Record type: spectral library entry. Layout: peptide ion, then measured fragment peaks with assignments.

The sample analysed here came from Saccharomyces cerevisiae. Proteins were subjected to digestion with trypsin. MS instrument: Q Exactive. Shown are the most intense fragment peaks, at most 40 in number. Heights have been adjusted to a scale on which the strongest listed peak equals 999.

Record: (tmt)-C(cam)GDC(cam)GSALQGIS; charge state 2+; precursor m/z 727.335
120.081	116
143.118	226 <internal-GI-CO>
158.093	78 <internal-QG-CO>
171.113	70 <internal-GI>
175.119	258
186.088	165 <internal-QG>
230.171	372 <intact tag>
242.151	95 <internal-LQ>
282.146	75
299.172	116 <internal-LQG>
344.651	116
345.198	105
361.644	71
390.202	81 <b1>
415.661	74
416.235	188
424.666	217
433.671	77
529.320	304
557.351	147
562.251	419 <b3>
564.315	203
618.272	109
628.388	271
722.281	136 <b4>
779.303	234 <b5>
838.340	192 <a6>
848.324	403 <b6-H2O>
866.335	585 <b6>
890.396	396
891.365	67
909.377	347 <a7>
919.361	169 <b7-H2O>
937.372	999 <b7>
1003.481	68
1022.464	102 <a8>
1050.457	236 <b8>
1178.516	117 <b9>
1235.533	83 <b10>
1295.579	78
Posterior probability: 0.99